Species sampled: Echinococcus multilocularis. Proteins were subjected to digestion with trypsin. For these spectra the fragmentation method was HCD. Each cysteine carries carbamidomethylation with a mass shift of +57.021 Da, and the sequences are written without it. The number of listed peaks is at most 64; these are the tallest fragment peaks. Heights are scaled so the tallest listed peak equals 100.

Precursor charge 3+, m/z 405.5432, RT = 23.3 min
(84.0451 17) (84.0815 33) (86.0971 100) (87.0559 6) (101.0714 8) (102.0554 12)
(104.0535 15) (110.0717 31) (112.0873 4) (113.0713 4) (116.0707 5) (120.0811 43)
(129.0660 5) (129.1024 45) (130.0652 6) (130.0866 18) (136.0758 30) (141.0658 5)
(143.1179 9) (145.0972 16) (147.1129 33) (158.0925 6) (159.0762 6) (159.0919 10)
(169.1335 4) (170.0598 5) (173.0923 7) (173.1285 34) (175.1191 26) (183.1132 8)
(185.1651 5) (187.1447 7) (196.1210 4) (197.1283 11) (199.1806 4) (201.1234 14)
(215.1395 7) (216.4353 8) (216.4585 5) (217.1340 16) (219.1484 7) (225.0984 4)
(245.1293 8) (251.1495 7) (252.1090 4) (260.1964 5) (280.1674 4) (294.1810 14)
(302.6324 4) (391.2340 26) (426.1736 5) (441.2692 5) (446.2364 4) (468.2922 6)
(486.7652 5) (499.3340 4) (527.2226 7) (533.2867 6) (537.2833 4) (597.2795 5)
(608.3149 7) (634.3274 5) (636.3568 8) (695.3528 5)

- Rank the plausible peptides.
  SSHNTPSLPFK (secure)

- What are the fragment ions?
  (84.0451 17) [unknown] (84.0815 33) [Imm-K-17] (86.0971 100) [Imm-L/I] (87.0559 6) [Imm-N] (101.0714 8) [unknown] (102.0554 12) [unknown]
(104.0535 15) [unknown] (110.0717 31) [Imm-H] (112.0873 4) [unknown] (113.0713 4) [unknown] (116.0707 5) [unknown] (120.0811 43) [Imm-F]
(129.0660 5) [unknown] (129.1024 45) [y1-18] (130.0652 6) [unknown] (130.0866 18) [y1-17] (136.0758 30) [unknown] (141.0658 5) [unknown]
(143.1179 9) [unknown] (145.0972 16) [unknown] (147.1129 33) [y1] (158.0925 6) [unknown] (159.0762 6) [unknown] (159.0919 10) [unknown]
(169.1335 4) [unknown] (170.0598 5) [unknown] (173.0923 7) [unknown] (173.1285 34) [unknown] (175.1191 26) [unknown] (183.1132 8) [unknown]
(185.1651 5) [unknown] (187.1447 7) [unknown] (196.1210 4) [y3(2+)] (197.1283 11) [unknown] (199.1806 4) [unknown] (201.1234 14) [unknown]
(215.1395 7) [unknown] (216.4353 8) [unknown] (216.4585 5) [unknown] (217.1340 16) [unknown] (219.1484 7) [unknown] (225.0984 4) [unknown]
(245.1293 8) [unknown] (251.1495 7) [unknown] (252.1090 4) [unknown] (260.1964 5) [unknown] (280.1674 4) [unknown] (294.1810 14) [y2]
(302.6324 4) [unknown] (391.2340 26) [y3] (426.1736 5) [b4] (441.2692 5) [unknown] (446.2364 4) [unknown] (468.2922 6) [unknown]
(486.7652 5) [unknown] (499.3340 4) [unknown] (527.2226 7) [b5] (533.2867 6) [unknown] (537.2833 4) [unknown] (597.2795 5) [unknown]
(608.3149 7) [unknown] (634.3274 5) [unknown] (636.3568 8) [unknown] (695.3528 5) [unknown]

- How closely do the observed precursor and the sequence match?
  With a calculated m/z of 405.5437, the error comes to -1.1 ppm.